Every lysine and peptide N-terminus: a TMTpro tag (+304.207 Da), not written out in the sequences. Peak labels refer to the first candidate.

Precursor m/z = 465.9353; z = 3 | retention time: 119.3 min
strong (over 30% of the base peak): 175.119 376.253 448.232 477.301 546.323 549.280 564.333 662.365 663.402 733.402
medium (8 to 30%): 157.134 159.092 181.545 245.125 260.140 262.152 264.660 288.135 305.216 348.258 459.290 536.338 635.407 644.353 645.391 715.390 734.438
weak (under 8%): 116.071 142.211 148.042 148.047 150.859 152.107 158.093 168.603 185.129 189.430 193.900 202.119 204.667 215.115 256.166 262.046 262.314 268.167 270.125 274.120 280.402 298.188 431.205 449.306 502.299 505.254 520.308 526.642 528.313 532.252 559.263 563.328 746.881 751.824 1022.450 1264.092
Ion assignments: 175.119 is y1 +R, 262.152 is y2 +S, 448.232 is y3 +W, 549.280 is y4 +T, 662.365 is y5 +L, 733.402 is y6 +A, 376.253 is b1 +A, 477.301 is b2 +T, 564.333 is b3 +S, 663.402 is b4 +V, 734.438 is b5 +A, 158.093 is y1-NH3, 245.125 is y2-NH3, 431.205 is y3-NH3, 532.252 is y4-NH3, 644.353 is y5-H2O, 715.390 is y6-H2O, 459.290 is b2-H2O, 546.323 is b3-H2O, 645.391 is b4-H2O, 348.258 is a1, 449.306 is a2, 536.338 is a3, 635.407 is a4, 157.134 is internal-AL-CO, 185.129 is internal-AL, 260.140 is internal-TW-CO, 270.125 is internal-TW-H2O, 274.120 is internal-WS, 288.135 is internal-TW, 159.092 is immonium W, 305.216 is intact tag
Ranking:
1. ATSVALTWSR (very high)
PTMs: only the fixed ones; Molecular formula: C56[13C]7H103N15[15N]2O18; Cleavages seen: 9 of 9; Protein: Contactin-1 (Cntn1, P12960); Protein positions: 619-628; Species: Mus musculus; Order not fixed by the main ion series: none

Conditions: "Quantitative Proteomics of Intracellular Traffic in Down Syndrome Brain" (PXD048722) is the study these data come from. The specimen is from Mus musculus. Sample details: strain: Ts65Dn x B6C3F1 offspring; material: cerebral cortex synaptic fraction; extract: Triton-insoluble synaptic fraction. The peptides result from digestion with trypsin. MS/MS acquired on Orbitrap Fusion.